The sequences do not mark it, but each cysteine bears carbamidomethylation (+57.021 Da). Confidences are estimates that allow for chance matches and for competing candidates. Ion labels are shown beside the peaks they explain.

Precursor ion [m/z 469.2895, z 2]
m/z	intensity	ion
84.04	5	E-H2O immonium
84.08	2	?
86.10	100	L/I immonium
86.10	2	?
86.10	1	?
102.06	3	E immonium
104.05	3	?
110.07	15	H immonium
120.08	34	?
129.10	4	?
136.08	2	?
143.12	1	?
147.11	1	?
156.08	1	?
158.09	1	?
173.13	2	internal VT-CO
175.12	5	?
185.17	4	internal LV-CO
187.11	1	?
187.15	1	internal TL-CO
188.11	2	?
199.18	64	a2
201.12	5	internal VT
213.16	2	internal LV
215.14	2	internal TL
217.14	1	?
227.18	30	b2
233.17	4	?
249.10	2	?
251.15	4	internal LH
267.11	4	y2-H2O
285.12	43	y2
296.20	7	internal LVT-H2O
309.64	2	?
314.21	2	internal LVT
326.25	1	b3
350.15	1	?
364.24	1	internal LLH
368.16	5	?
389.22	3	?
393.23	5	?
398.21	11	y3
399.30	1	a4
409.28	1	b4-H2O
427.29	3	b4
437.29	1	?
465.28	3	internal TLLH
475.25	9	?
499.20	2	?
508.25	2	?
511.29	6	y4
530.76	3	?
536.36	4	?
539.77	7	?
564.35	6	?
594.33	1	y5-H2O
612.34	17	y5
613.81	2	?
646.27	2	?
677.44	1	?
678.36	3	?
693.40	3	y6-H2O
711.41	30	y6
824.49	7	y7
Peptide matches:
- ILVTLLHE: 99%
Modifications: none
Error: +0.0 ppm
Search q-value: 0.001
Stretches of unproven order: H7-E8

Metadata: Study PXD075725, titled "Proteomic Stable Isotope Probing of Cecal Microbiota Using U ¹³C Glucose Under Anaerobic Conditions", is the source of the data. Recorded for this sample: organism: mouse cecal microbiota; treatment: 100% U-13C glucose labelling; medium: deoxygenated M9 medium with 0.3 g/L sodium thioglycolate; setting: anaerobic incubation. Proteolysis was carried out with trypsin. Fragmentation was carried out by HCD, with Orbitrap Fusion Lumos as the instrument.